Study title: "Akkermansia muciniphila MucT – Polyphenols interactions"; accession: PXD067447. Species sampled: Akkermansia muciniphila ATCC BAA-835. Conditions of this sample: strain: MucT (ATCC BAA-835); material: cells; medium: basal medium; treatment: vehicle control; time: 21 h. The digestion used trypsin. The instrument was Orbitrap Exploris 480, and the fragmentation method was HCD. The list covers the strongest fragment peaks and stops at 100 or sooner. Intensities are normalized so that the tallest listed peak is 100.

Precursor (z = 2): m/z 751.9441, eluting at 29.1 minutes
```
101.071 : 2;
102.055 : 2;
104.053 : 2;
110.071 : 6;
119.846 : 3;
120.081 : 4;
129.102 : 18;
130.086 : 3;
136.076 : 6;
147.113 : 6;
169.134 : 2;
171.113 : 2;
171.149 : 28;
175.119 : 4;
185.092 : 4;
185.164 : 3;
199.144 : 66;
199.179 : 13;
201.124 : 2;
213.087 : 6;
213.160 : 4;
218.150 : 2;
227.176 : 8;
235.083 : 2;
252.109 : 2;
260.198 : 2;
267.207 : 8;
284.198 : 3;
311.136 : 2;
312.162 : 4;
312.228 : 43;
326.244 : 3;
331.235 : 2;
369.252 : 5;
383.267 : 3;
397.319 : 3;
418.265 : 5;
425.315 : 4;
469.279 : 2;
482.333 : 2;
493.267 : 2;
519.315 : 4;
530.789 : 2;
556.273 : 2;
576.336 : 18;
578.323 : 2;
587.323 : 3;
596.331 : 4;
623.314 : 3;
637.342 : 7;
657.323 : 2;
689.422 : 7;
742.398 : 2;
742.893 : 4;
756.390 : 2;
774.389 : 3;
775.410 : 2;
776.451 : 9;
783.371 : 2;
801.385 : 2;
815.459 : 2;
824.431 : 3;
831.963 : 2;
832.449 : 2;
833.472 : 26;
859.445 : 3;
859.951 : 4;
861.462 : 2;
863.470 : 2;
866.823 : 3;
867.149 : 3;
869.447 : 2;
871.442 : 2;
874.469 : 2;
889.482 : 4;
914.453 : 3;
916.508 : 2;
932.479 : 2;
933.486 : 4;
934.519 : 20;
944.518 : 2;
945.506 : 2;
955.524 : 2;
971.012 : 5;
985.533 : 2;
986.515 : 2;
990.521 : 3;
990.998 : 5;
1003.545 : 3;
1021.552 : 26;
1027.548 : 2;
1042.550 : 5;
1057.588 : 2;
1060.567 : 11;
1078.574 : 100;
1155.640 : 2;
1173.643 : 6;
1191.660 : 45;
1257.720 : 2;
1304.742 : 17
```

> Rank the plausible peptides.
VVILGSTGSIGTSALK (99%)

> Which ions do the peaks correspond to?
147.11: y1, 260.20: y2, 331.24: y3, 418.27: y4, 519.32: y5, 576.34: y6, 689.42: y7, 776.45: y8, 833.47: y9, 934.52: y10, 1021.55: y11, 1078.57: y12, 1191.66: y13, 596.33: y13++, 1304.74: y14, 199.14: b2, 312.23: b3, 425.32: b4, 482.33: b5, 129.10: y1-H2O, 130.09: y1-NH3, 815.46: y9-H2O, 916.51: y10-H2O, 1003.55: y11-H2O, 1060.57: y12-H2O, 530.79: y12-H2O++, 1173.64: y13-H2O, 587.32: y13-H2O++, 171.15: a2, 397.32: a4, 171.11: internal LG, 185.16: internal VI-CO, 199.18: internal IL-CO, 201.12: internal SI, 213.16: internal VI, 227.18: internal IL, 284.20: internal ILG, 326.24: internal VIL, 383.27: internal VILG

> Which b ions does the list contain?
b2, b3, b4 and b5.

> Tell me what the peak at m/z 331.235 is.
The peak at m/z 331.235 is y3: the last 3 residues (ALK), charge 1+.

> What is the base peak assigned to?
It is y12 at m/z 1078.574: the last 12 residues (GSTGSIGTSALK), charge 1+.